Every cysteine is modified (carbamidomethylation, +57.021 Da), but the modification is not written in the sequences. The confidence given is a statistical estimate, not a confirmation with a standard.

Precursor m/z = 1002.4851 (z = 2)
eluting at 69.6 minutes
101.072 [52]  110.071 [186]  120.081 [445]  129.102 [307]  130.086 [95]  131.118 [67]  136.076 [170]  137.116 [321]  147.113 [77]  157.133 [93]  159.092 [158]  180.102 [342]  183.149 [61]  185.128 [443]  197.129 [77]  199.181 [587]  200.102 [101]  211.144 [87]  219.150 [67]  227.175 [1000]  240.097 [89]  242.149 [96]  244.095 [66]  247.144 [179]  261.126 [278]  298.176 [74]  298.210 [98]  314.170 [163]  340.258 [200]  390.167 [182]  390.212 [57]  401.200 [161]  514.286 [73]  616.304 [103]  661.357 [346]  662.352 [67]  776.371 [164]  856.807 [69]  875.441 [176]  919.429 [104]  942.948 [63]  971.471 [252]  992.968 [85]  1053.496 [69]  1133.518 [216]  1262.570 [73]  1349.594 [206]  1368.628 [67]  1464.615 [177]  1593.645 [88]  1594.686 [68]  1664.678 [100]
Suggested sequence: LLLAEDSEEEVDFLSER(+10.01) (high, 99%)
Modifications: a heavy SILAC label on R17
Formula: C80[13C]6H136N16[15N]4O34
Calculated mass: 2002.9611 Da
Explained intensity: 53%
Bonds covered: 14 of 16
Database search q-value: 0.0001
Protein match: Mediator of DNA damage checkpoint protein 1 (MDC1, Q14676)
Location: 162-178
Species: Homo sapiens
Neutral mass: 2002.956 Da
Stretches of unproven order: none
Peak annotations: 120.081 imm. F, 185.128 y1, 199.181 a2, 227.175 b2, 298.210 LLA internal, 314.170 y2, 340.258 b3, 401.200 y3, 514.286 y4, 661.357 y5, 776.371 y6, 875.441 y7, 1133.518 y9, 1262.570 y10, 1349.594 y11, 1464.615 y12, 1593.645 y13, 1664.678 y14

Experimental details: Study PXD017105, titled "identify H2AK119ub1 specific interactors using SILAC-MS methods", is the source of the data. The sample comes from Homo sapiens. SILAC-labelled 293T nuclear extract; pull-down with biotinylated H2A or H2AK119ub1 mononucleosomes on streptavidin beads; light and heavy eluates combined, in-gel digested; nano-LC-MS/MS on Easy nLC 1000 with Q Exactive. Recorded for this sample: strain: HEK293T; material: nuclear extract pull-down; extract: mononucleosome pull-down, in-gel digest; bait: H2AK119ub1 mononucleosome and unmodified H2A mononucleosome mixed. Digestion: trypsin. Acquired on Q Exactive with HCD.